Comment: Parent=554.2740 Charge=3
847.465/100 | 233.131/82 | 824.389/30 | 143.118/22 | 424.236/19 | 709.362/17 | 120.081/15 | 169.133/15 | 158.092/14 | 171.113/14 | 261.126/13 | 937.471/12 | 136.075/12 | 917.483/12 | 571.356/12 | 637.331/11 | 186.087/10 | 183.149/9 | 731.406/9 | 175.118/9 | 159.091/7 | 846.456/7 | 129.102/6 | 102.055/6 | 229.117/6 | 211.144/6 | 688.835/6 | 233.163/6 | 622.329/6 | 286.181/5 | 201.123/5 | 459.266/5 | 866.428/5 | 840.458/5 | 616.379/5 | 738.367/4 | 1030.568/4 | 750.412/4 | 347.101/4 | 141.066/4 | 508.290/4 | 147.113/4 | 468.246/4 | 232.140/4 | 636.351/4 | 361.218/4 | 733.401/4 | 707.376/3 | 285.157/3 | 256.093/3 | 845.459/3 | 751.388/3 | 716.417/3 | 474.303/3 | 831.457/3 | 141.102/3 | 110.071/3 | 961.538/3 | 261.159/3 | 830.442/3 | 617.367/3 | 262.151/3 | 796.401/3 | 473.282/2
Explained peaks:
175.12 → y1
616.38 → y5
731.41 → y6
917.48 → y7
1030.57 → y8
688.84 → y11++
738.37 → y12++
186.09 → b2
285.16 → b3
158.09 → a2
102.06 → immonium E
159.09 → immonium W
ID: NAVDC[Carbamidomethyl]ALWDLEAKR
Confidence: good, 90%
Mods: carbamidomethylation on C5
Chemical formula: C71H113N21O23S
Calculated monoisotopic mass: 1659.8039 Da
Error: -2.2 ppm
Share of listed intensity explained: 15%
Bond coverage: 7 of 13
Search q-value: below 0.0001
Precursor neutral mass: 1659.800 Da
Stretches of unproven order: N1-A2, D4-A6, L10-K13
Probably mixed in: M[Oxidation]IPIEFVSR, charge 2, m/z 554.30; its peaks: b2 261.13, y2 262.15, y3 361.22, y4 508.29, y5 637.33, y6 750.41, y7 847.47

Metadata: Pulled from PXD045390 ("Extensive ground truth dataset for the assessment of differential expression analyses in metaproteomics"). The enzyme used for digestion was trypsin. Which instrument and fragmentation? Orbitrap Exploris 480 and HCD.